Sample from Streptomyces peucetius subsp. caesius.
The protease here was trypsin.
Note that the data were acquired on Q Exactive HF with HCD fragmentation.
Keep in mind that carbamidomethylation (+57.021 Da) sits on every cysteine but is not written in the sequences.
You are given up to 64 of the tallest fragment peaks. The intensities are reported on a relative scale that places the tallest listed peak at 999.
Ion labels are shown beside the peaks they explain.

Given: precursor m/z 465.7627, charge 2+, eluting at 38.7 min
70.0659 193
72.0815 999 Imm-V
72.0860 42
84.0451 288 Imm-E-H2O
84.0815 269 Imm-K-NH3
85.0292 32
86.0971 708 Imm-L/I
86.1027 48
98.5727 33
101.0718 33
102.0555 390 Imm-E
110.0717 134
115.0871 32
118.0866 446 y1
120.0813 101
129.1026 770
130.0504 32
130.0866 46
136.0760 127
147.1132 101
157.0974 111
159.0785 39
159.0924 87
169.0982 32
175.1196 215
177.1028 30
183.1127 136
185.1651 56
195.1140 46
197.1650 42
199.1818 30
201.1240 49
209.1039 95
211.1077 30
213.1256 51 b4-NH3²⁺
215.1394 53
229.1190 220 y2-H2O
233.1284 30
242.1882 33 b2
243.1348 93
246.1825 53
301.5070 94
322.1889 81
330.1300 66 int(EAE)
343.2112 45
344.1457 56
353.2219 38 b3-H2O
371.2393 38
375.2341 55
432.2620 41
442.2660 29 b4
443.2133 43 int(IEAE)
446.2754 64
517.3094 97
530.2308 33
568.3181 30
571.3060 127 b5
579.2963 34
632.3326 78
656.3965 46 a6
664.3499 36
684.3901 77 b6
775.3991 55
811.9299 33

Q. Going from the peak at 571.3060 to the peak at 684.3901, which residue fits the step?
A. Here the gap is 113.0841, a match for leucine or isoleucine (L/I) with its residue mass of 113.0841.

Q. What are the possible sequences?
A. KIEAELEV - 98%

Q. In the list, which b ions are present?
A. b2, b4, b5 and b6.

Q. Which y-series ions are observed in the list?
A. y1.

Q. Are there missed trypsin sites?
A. Missed sites: 1, after K1.